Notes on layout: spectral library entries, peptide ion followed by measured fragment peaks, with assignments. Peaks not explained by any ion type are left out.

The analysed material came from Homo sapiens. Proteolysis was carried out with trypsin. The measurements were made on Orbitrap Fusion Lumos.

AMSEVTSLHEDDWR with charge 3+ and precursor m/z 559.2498
171.076,4.21 [int(TS-H2O)] 173.128,3.81 [int(VT-CO)] 175.090,59.96 [a2] 175.118,9.38 [y1]
189.087,13.32 [int(TS)] 201.123,10.19 [int(VT)] 203.085,14.17 [b2] 217.082,30.76 [int(SE)]
251.150,3.68 [int(LH)] 290.117,3.74 [b3] 316.150,11.33 [int(SEV)] 361.198,100.00 [y2]
380.192,4.34 [int(LHE)] 417.198,5.22 [int(SEVT)] 429.181,12.59 [y6 2+] 476.226,8.53 [y3]
485.724,3.68 [y7 2+] 497.163,10.83 [int(HEDD)] 529.240,10.41 [y8 2+] 579.763,18.99 [y9 2+]
591.254,7.19 [y4] 629.297,14.56 [y10 2+] 693.819,5.71 [y11 2+] 720.297,21.69 [y5]
728.327,3.81 [y12-H2O 2+] 737.335,31.47 [y12 2+] 857.354,44.31 [y6] 970.438,15.14 [y7]
1057.469,22.17 [y8] 1158.514,26.88 [y9] 1257.583,3.93 [y10]
Confidence in the match: 99%

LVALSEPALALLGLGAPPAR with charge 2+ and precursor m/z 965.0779
169.098,3.63 [int(PA)] 175.117,2.88 [y1] 185.128,2.52 [int(AL)] 185.164,11.77 [a2]
213.159,16.93 [b2] 282.182,6.63 [int(PAL)] 284.196,25.22 [b3] 312.155,5.64 [int(LSE-H2O)]
330.167,4.08 [int(LSE)] 353.219,8.03 [int(PALA)] 371.229,3.25 [int(VALS)] 411.222,6.17 [int(EPAL)]
423.239,3.34 [y4-NH3] 440.261,23.17 [y4] 466.298,4.35 [b5-H2O] 511.295,5.55 [y5]
551.289,3.63 [y6-NH3] 568.323,11.54 [y6] 595.349,3.47 [b6-H2O] 681.401,4.61 [y7]
738.426,17.93 [y8] 851.508,12.62 [y9] 1035.632,15.43 [y11] 1148.717,8.67 [y12]
1219.745,6.31 [y13] 1316.805,100.00 [y14] 1445.842,13.96 [y15] 1532.881,23.58 [y16]
1716.993,5.79 [y18]
Confidence in the match: 99%